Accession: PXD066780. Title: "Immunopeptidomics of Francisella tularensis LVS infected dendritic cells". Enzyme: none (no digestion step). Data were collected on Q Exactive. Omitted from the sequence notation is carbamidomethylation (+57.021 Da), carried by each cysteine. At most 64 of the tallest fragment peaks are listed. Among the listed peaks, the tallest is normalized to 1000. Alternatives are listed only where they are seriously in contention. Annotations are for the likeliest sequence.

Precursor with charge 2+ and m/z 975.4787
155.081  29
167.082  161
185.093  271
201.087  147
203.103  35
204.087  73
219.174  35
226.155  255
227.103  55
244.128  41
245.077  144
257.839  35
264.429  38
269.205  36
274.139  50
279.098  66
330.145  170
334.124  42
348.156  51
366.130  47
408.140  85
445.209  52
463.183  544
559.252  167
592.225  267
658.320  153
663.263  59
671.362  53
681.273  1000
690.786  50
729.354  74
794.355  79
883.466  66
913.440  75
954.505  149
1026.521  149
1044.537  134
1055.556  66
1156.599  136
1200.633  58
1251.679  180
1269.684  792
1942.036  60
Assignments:
  167.082 int PS-H2O
  185.093 int PS
  201.087 y2-H2O
  203.103 int TT
  226.155 b2
  245.077 int DE
  274.139 int ATT
  279.098 int YD
  330.145 int PSY-H2O
  334.124 y3
  348.156 int PSY
  366.130 int SYD
  408.140 int YDE
  445.209 int PPSY
  463.183 int PSYD
  559.252 int PPSYN
  592.225 int PSYDE
  658.320 int PPSYNV
  663.263 y6-H2O
  681.273 y6
  794.355 y7
  883.466 b8
  954.505 b9
  1055.556 b10
  1156.599 b11
  1251.679 b12-H2O
  1269.684 b12
Best candidate: PKPPSYNVATTLPSYDEA - probable, 90%
PTMs: none
Chemical formula: C88H132N20O30
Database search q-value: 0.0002
Source protein: NEDD4 family-interacting protein 1 (Ndfip1, Q8R0W6)
Location: 62-79
Protein's organism: Mus musculus
Order taken from the database: P1-K2, P3-V8, P13-Y15, D16-A18